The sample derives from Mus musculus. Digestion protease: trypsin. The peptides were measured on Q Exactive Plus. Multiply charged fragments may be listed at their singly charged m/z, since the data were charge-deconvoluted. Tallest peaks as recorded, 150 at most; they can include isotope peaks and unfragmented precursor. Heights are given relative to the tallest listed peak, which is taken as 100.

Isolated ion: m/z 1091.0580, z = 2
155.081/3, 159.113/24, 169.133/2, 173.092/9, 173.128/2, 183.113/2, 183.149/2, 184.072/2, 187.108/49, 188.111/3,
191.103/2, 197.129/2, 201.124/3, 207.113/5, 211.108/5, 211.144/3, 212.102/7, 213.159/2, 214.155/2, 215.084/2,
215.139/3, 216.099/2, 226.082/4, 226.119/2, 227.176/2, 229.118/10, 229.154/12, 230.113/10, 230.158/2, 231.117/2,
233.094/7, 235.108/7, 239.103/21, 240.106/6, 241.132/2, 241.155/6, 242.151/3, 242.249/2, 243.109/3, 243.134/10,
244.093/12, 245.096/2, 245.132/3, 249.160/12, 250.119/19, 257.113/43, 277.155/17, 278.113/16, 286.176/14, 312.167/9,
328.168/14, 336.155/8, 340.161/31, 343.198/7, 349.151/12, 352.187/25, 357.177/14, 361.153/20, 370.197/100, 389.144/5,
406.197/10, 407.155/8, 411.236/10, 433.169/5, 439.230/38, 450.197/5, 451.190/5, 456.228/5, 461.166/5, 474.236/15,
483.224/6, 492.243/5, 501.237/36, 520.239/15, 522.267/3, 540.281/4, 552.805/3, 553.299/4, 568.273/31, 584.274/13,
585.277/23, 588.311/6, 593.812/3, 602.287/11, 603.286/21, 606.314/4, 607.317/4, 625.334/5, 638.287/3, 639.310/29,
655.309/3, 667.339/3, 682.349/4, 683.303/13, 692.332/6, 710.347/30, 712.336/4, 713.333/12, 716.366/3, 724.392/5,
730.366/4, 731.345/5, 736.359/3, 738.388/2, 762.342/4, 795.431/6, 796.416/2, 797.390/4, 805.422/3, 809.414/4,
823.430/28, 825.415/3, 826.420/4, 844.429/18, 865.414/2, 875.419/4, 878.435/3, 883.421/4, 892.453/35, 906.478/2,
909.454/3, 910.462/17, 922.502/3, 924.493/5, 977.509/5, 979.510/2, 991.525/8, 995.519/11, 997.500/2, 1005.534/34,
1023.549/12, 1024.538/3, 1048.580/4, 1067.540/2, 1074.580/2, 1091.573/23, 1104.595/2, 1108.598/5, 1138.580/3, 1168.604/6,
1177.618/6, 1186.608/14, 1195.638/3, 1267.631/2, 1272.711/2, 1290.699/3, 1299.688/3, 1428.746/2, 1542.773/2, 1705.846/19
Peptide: SVVPGGGAVEAALSIYLENYAT
How sure: fairly high
Mods: none; Theoretical neutral mass: 2180.1001 Da; Error: +0.6 ppm; Explained intensity: 16%; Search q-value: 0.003; Species: Mus musculus; Precursor neutral mass: 2180.101 Da; Termini: one end was not made by the enzyme; Order not shown by the fragments: S1-V2, P4-A8, E10-A11, I15-Y16, L17-Y20, A21-T22
Peak annotations: 187.108 b_2, 710.347 y_6, 159.113 a_2, 1186.608 y_10, 286.176 b_3, 995.519 b_12, 173.092 y_2-H2O, 336.155 y_3-H2O, 1168.604 y_10-H2O, 1177.618 b_14-H2O, 692.332 y_6-H2O, 977.509 b_12-H2O, 1108.598 b_13, 451.190 y_4-NH3, 924.493 b_11, 625.334 b_8, 724.392 b_9, 450.197 y_4-H2O, 607.317 b_8-H2O, 188.111 b_2 M+1, 1195.638 b_14, 1290.699 b_15-H2O, 906.478 b_11-H2O, 191.103 y_2